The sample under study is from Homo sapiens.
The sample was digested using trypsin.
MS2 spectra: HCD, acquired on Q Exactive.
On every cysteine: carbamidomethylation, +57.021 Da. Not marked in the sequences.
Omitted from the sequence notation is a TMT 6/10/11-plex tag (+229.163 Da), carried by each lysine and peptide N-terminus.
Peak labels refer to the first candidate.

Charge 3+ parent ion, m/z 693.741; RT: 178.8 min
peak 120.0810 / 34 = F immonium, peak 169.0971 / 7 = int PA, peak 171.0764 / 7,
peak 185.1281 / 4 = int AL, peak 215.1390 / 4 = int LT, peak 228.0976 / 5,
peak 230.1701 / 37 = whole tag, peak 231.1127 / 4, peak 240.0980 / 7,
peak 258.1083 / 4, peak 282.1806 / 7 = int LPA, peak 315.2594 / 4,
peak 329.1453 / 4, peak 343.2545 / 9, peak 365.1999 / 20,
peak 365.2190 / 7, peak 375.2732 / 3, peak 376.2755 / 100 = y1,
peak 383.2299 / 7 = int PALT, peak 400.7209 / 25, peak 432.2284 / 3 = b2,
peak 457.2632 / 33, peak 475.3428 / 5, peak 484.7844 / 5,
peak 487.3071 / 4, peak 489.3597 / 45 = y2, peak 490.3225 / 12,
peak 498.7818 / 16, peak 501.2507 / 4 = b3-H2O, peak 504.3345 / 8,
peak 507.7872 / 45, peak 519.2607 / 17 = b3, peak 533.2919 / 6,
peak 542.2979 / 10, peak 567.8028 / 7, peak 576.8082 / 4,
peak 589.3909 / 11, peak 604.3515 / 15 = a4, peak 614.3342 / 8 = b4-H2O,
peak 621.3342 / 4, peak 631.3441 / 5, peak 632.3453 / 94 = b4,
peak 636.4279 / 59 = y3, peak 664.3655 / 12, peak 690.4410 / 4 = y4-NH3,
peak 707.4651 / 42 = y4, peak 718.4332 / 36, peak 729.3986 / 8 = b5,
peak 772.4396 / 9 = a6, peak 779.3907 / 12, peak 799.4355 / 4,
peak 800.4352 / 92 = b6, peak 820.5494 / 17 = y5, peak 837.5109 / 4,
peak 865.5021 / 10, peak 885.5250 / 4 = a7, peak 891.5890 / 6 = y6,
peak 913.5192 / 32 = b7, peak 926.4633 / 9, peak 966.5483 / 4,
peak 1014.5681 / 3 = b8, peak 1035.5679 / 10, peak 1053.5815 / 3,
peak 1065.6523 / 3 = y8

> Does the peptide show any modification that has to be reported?
None to report.

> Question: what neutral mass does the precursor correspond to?
2078.201 Da, which is the difference m/z − 1.00728 multiplied by 3.

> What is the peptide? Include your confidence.
  DSSLPALTSSALAFLK [0.99]

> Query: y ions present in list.
y1, y2, y3, y4, y5, y6 and y8.

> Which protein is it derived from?
Zinc finger FYVE domain-containing protein 26 (ZFYVE26, Q68DK2), residues 1294 to 1309.

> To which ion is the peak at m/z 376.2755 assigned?
For m/z 376.2755, the assignment is y1: the last residue (K), charge 1+.